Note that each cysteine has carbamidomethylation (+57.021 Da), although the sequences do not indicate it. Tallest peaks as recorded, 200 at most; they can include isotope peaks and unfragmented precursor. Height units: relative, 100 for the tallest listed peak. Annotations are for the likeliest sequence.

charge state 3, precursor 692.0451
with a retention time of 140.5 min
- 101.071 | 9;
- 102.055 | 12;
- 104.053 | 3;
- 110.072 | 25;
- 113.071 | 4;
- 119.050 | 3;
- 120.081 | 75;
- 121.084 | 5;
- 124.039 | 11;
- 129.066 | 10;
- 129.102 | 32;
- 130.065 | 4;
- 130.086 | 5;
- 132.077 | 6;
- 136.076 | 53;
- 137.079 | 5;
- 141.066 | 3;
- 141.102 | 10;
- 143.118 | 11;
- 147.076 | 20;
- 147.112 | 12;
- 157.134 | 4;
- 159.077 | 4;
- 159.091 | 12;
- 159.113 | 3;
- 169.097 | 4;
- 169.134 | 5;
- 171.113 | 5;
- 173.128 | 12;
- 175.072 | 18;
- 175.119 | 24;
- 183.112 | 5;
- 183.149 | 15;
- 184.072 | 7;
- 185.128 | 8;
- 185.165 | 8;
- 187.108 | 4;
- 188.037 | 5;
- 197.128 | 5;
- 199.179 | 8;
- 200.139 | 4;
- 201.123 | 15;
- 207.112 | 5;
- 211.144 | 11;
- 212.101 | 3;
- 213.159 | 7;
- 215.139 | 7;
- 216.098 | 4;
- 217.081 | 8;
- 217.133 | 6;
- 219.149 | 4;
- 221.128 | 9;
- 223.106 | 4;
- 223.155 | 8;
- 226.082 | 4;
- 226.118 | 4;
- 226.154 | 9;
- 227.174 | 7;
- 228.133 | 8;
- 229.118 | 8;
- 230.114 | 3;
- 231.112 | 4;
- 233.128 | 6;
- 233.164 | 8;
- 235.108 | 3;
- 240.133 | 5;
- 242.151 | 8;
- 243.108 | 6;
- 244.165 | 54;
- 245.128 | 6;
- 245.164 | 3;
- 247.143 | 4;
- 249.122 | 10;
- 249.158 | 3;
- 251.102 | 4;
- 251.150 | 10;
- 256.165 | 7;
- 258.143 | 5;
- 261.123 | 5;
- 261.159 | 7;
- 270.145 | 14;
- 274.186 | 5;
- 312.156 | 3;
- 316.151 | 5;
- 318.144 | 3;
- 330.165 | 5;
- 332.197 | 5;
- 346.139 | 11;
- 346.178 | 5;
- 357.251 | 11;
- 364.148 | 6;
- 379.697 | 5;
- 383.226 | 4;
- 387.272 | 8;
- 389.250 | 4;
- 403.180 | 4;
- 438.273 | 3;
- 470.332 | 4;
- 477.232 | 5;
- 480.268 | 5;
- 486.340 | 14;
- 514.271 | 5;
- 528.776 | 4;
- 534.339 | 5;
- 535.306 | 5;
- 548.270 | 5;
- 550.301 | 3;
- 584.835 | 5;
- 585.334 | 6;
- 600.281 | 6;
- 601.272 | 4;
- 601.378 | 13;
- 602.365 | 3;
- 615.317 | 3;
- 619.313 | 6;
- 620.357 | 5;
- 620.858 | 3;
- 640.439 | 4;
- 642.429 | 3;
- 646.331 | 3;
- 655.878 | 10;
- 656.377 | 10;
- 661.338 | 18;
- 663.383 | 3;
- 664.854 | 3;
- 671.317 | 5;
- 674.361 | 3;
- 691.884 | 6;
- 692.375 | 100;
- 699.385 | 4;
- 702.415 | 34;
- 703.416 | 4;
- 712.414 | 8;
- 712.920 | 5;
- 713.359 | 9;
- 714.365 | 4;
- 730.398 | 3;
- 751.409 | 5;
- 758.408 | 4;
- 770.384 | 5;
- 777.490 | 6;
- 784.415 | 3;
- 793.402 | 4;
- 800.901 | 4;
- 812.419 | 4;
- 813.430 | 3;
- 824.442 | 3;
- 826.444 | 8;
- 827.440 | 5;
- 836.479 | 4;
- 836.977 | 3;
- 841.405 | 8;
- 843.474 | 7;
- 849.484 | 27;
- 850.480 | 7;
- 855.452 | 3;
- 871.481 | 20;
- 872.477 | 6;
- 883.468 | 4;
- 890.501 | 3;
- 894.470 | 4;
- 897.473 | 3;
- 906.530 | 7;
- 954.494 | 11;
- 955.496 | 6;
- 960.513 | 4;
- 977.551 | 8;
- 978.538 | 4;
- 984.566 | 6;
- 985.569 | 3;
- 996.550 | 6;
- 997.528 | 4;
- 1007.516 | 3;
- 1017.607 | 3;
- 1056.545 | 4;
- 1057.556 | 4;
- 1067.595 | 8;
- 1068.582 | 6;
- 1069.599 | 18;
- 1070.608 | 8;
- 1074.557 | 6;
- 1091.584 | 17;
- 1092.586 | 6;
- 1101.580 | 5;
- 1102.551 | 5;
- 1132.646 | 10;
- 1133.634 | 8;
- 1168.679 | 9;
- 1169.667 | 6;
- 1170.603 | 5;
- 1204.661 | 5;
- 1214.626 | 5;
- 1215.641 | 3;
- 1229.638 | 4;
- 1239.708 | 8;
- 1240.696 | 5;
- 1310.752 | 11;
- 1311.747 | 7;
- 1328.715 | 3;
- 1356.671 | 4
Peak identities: 147.112 [y1] | 244.165 [y2] | 357.251 [y3] | 470.332 [y4] | 640.439 [y6] | 777.490 [y7] | 389.250 [y7^2] | 906.530 [y8] | 1069.599 [y9] | 535.306 [y9^2] | 1168.679 [y10] | 584.835 [y10^2] | 1239.708 [y11] | 620.357 [y11^2] | 1310.752 [y12] | 655.878 [y12^2] | 712.414 [y13^2] | 836.479 [y15^2] | 175.072 [b2] | 403.180 [b4] | 129.102 [y1-H2O] | 130.086 [y1-NH3] | 226.154 [y2-H2O] | 270.145 [b3-H2O] | 147.076 [a2] | 242.151 [internal AAV] | 256.165 [internal LAA] | 312.156 [internal LDT-H2O] | 316.151 [internal SLD] | 330.165 [internal LDT] | 332.197 [internal FLA] | 346.139 [internal DTF-H2O] | 364.148 [internal DTF] | 477.232 [internal LDTF] | 102.055 [E immonium] | 110.072 [H immonium] | 120.081 [F immonium] | 136.076 [Y immonium] | 121.084 [F immonium isotope] | 137.079 [Y immonium isotope] | 585.334 [y10^2 isotope] | 620.858 [y11^2 isotope] | 656.377 [y12^2 isotope] | 712.920 [y13^2 isotope] | 836.977 [y15^2 isotope] | 1070.608 [y9 isotope] | 1311.747 [y12 isotope]
Assignment: SSLDTFLAAVYEHAVILPK 99%
Protein's organism: Mus musculus

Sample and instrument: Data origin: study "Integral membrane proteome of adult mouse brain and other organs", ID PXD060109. Organism of origin: Mus musculus. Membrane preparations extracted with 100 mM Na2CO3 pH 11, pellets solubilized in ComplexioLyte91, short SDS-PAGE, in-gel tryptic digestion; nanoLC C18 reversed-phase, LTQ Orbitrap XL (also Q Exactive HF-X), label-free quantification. Sample conditions: genotype: wild type; material: intestine; extract: integral membrane fraction (carbonate-extracted); time: adult. Proteins were digested with trypsin.